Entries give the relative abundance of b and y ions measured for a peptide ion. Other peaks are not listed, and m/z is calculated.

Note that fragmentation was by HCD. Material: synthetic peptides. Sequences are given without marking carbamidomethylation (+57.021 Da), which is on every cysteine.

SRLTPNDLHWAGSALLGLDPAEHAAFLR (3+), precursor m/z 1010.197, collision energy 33
productMz 175.119 | abundance 116 | assignment y1
productMz 244.140 | abundance 32 | assignment b2
productMz 357.706 | abundance 30 | assignment y6++
productMz 392.701 | abundance 34 | assignment b7++
productMz 435.271 | abundance 38 | assignment y3
productMz 449.243 | abundance 20 | assignment b8++
productMz 457.746 | abundance 28 | assignment y8++
productMz 458.272 | abundance 79 | assignment b4
productMz 506.272 | abundance 268 | assignment y9++
productMz 517.773 | abundance 422 | assignment b9++
productMz 563.786 | abundance 45 | assignment y10++
productMz 577.346 | abundance 64 | assignment y5
productMz 610.812 | abundance 265 | assignment b10++
productMz 646.331 | abundance 304 | assignment b11++
productMz 648.838 | abundance 62 | assignment y12++
productMz 674.841 | abundance 196 | assignment b12++
productMz 714.405 | abundance 194 | assignment y6
productMz 718.357 | abundance 272 | assignment b13++
productMz 753.876 | abundance 391 | assignment b14++
productMz 784.395 | abundance 369 | assignment b7
productMz 810.418 | abundance 363 | assignment b15++
productMz 843.447 | abundance 93 | assignment y7
productMz 866.960 | abundance 109 | assignment b16++
productMz 895.471 | abundance 128 | assignment b17++
productMz 897.479 | abundance 308 | assignment b8
productMz 914.484 | abundance 56 | assignment y8
productMz 952.013 | abundance 40 | assignment b18++
productMz 1009.526 | abundance 158 | assignment b19++
productMz 1011.537 | abundance 999 | assignment y9
productMz 1034.538 | abundance 249 | assignment b9
productMz 1126.564 | abundance 214 | assignment y10
productMz 1220.617 | abundance 43 | assignment b10
productMz 1239.648 | abundance 91 | assignment y11
productMz 1291.654 | abundance 60 | assignment b11
productMz 1296.670 | abundance 452 | assignment y12
productMz 1297.659 | abundance 267 | assignment b25++
productMz 1409.754 | abundance 190 | assignment y13
productMz 1522.838 | abundance 61 | assignment y14
productMz 1593.875 | abundance 39 | assignment y15
productMz 1737.928 | abundance 38 | assignment y17
productMz 1808.965 | abundance 46 | assignment y18

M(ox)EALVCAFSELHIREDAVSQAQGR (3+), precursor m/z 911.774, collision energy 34
productMz 175.119 | abundance 250 | assignment y1
productMz 232.140 | abundance 34 | assignment y2
productMz 277.085 | abundance 691 | assignment b2
productMz 348.122 | abundance 999 | assignment b3
productMz 360.199 | abundance 45 | assignment y3
productMz 431.236 | abundance 39 | assignment y4
productMz 461.206 | abundance 177 | assignment b4
productMz 559.295 | abundance 41 | assignment y5
productMz 560.275 | abundance 25 | assignment b5
productMz 608.805 | abundance 29 | assignment y11++
productMz 646.327 | abundance 50 | assignment y6
productMz 665.347 | abundance 68 | assignment y12++
productMz 733.877 | abundance 121 | assignment y13++
productMz 745.395 | abundance 45 | assignment y7
productMz 790.419 | abundance 230 | assignment y14++
productMz 816.432 | abundance 348 | assignment y8
productMz 854.940 | abundance 235 | assignment y15++
productMz 898.456 | abundance 206 | assignment y16++
productMz 931.459 | abundance 63 | assignment y9
productMz 959.445 | abundance 33 | assignment b16++
productMz 971.990 | abundance 278 | assignment y17++
productMz 1007.509 | abundance 321 | assignment y18++
productMz 1060.502 | abundance 75 | assignment y10
productMz 1087.524 | abundance 957 | assignment y19++
productMz 1088.014 | abundance 975 | assignment b19++
productMz 1137.058 | abundance 568 | assignment y20++
productMz 1193.600 | abundance 321 | assignment y21++
productMz 1229.119 | abundance 207 | assignment y22++
productMz 1293.640 | abundance 38 | assignment y23++

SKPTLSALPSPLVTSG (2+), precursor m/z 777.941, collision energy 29
productMz 163.071 | abundance 343 | assignment y2
productMz 216.134 | abundance 380 | assignment b2
productMz 264.119 | abundance 752 | assignment y3
productMz 313.187 | abundance 40 | assignment b3
productMz 363.187 | abundance 144 | assignment y4
productMz 399.740 | abundance 21 | assignment b8++
productMz 414.235 | abundance 31 | assignment b4
productMz 448.266 | abundance 31 | assignment b9++
productMz 491.782 | abundance 55 | assignment b10++
productMz 527.319 | abundance 173 | assignment b5
productMz 540.308 | abundance 234 | assignment b11++
productMz 573.324 | abundance 427 | assignment y6
productMz 596.850 | abundance 354 | assignment b12++
productMz 614.351 | abundance 86 | assignment b6
productMz 646.385 | abundance 215 | assignment b13++
productMz 660.356 | abundance 55 | assignment y7
productMz 685.388 | abundance 282 | assignment b7
productMz 696.909 | abundance 217 | assignment b14++
productMz 740.424 | abundance 60 | assignment b15++
productMz 757.409 | abundance 558 | assignment y8
productMz 798.472 | abundance 999 | assignment b8
productMz 870.493 | abundance 107 | assignment y9
productMz 895.525 | abundance 60 | assignment b9
productMz 982.557 | abundance 473 | assignment b10
productMz 1028.562 | abundance 23 | assignment y11
productMz 1079.609 | abundance 42 | assignment b11
productMz 1192.694 | abundance 651 | assignment b12
productMz 1291.762 | abundance 643 | assignment b13
productMz 1339.747 | abundance 61 | assignment y14
productMz 1392.810 | abundance 36 | assignment b14

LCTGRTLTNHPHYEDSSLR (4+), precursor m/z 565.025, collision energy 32
productMz 175.119 | abundance 81 | assignment y1
productMz 274.122 | abundance 76 | assignment b2
productMz 462.267 | abundance 161 | assignment y4
productMz 503.733 | abundance 127 | assignment y8++
productMz 552.259 | abundance 427 | assignment y9++
productMz 577.294 | abundance 85 | assignment y5
productMz 628.310 | abundance 89 | assignment y16+++
productMz 661.993 | abundance 999 | assignment y17+++
productMz 694.846 | abundance 22 | assignment b12++
productMz 706.337 | abundance 108 | assignment y6
productMz 715.336 | abundance 942 | assignment y18+++
productMz 728.334 | abundance 25 | assignment y12++
productMz 835.400 | abundance 21 | assignment y14++
productMz 869.400 | abundance 211 | assignment y7
productMz 1006.459 | abundance 47 | assignment y8
productMz 1017.515 | abundance 18 | assignment b9
productMz 1103.512 | abundance 119 | assignment y9

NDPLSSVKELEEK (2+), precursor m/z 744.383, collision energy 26
productMz 147.113 | abundance 34 | assignment y1
productMz 230.077 | abundance 51 | assignment b2
productMz 276.155 | abundance 79 | assignment y2
productMz 327.130 | abundance 40 | assignment b3
productMz 405.198 | abundance 21 | assignment y3
productMz 440.214 | abundance 22 | assignment b4
productMz 518.282 | abundance 34 | assignment y4
productMz 524.780 | abundance 29 | assignment y9++
productMz 527.246 | abundance 18 | assignment b5
productMz 581.322 | abundance 16 | assignment y10++
productMz 614.278 | abundance 5 | assignment b6
productMz 629.848 | abundance 999 | assignment y11++
productMz 647.325 | abundance 26 | assignment y5
productMz 687.362 | abundance 46 | assignment y12++
productMz 713.346 | abundance 17 | assignment b7
productMz 775.420 | abundance 49 | assignment y6
productMz 874.488 | abundance 27 | assignment y7
productMz 961.520 | abundance 63 | assignment y8
productMz 970.484 | abundance 16 | assignment b9
productMz 1048.552 | abundance 114 | assignment y9
productMz 1083.568 | abundance 16 | assignment b10
productMz 1161.636 | abundance 30 | assignment y10
productMz 1212.611 | abundance 47 | assignment b11
productMz 1258.689 | abundance 74 | assignment y11
productMz 1341.653 | abundance 18 | assignment b12

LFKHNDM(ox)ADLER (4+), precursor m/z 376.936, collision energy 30
productMz 175.119 | abundance 999 | assignment y1
productMz 209.126 | abundance 28 | assignment y3++
productMz 252.466 | abundance 47 | assignment b6+++
productMz 304.162 | abundance 702 | assignment y2
productMz 378.195 | abundance 260 | assignment b6++
productMz 417.246 | abundance 618 | assignment y3
productMz 451.713 | abundance 80 | assignment b7++
productMz 532.273 | abundance 166 | assignment y4
productMz 544.745 | abundance 48 | assignment b9++
productMz 603.310 | abundance 33 | assignment y5

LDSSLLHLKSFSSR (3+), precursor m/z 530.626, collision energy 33
productMz 175.119 | abundance 644 | assignment y1
productMz 229.118 | abundance 512 | assignment b2
productMz 262.151 | abundance 145 | assignment y2
productMz 481.264 | abundance 390 | assignment y8++
productMz 516.266 | abundance 179 | assignment b5
productMz 537.806 | abundance 269 | assignment y9++
productMz 583.283 | abundance 193 | assignment y5
productMz 629.350 | abundance 141 | assignment b6
productMz 637.864 | abundance 608 | assignment y11++
productMz 681.380 | abundance 999 | assignment y12++
productMz 708.380 | abundance 164 | assignment b13++
productMz 711.378 | abundance 359 | assignment y6
productMz 738.894 | abundance 873 | assignment y13++
productMz 824.462 | abundance 205 | assignment y7
productMz 961.521 | abundance 253 | assignment y8